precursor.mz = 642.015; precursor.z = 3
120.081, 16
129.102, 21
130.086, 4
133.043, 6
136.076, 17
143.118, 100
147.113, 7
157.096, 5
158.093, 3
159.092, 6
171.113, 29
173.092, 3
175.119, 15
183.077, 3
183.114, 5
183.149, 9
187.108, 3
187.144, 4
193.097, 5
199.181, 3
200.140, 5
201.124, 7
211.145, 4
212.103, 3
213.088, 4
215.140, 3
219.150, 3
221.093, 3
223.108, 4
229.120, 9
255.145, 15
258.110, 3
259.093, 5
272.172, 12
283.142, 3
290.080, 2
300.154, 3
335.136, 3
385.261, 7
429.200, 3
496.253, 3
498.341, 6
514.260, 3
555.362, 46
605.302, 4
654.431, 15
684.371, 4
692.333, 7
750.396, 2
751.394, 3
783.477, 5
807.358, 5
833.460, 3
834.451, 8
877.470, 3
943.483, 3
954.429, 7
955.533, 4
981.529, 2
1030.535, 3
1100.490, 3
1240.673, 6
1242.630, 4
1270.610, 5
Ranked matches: {"GLEEVRPISC(+57.02)EVGLLPR": "70%", "GLEEVRPISC(+57.02)EVGILPR": "30%"}
Neutral mass: 1923.023 Da
Annotated peaks (top candidate): internal VG-CO 129.102, immonium C(cam) 133.043, a2+ 143.118, internal VG 157.096, y1-NH3+ 158.093, b2+ 171.113, y1+ 175.119, internal IS-H2O 183.114, internal PI-CO 183.149, internal IS 201.124, internal PI 211.145, internal EV 229.120, y2-NH3+ 255.145, internal EE 259.093, y2+ 272.172, internal C(+57.02)E 290.080, b3+ 300.154, y3+ 385.261, b4+ 429.200, y4+ 498.341, internal EEVR 514.260, y5+ 555.362, y6+ 654.431, b6+ 684.371, y7+ 783.477, y15++ 877.470, b9+ 981.529, y9+ 1030.535, y11+ 1240.673, b11+ 1270.610

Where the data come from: enzyme=trypsin. Instrument and fragmentation method: Q Exactive HF, HCD.